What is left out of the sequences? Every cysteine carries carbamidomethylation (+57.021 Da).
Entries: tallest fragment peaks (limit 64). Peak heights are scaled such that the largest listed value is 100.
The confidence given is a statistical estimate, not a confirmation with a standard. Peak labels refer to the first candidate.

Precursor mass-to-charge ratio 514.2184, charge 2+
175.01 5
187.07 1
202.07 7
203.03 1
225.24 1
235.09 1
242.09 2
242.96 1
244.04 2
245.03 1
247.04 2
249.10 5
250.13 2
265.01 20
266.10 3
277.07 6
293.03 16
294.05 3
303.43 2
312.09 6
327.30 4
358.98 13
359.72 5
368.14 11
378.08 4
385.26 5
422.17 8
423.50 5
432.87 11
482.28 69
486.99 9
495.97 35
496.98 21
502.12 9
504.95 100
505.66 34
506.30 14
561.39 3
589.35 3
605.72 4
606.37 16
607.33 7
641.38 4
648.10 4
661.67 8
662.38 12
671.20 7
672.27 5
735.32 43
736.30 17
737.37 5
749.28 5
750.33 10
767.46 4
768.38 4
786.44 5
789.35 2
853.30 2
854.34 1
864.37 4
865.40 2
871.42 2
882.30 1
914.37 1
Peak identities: 175.01 -> y1+, 312.09 -> y2+, 606.37 -> y4+, 735.32 -> y5+, 368.14 -> y5++, 864.37 -> y6+, 432.87 -> y6++, 293.03 -> b2+, 422.17 -> b3+, 853.30 -> b6+, 589.35 -> y4-NH3+, 265.01 -> a2+, 504.95 -> precursor-H2O++, 607.33 -> y4+ 13C, 736.30 -> y5+ 13C, 865.40 -> y6+ 13C
Assignment: YEEFM[+15.9949]HR
Certainty: 0.95
Modified residues: oxidation on M5; Elemental formula: C45H62N12O14S; Calculated mass: 1026.4229 Da; Backbone bonds with an ion: 5 of 6; Taxon: Homo sapiens; Residues whose order the peaks leave open: F4-M5

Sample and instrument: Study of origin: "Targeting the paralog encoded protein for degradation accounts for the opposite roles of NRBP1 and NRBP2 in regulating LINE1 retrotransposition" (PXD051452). The biological source of the sample is Homo sapiens. Sample conditions: strain: MCF-7; material: cells; extract: immunoprecipitate, in-gel trypsin digest. Digestion enzyme: trypsin. Fragment m/z values are accurate only to about 0.5.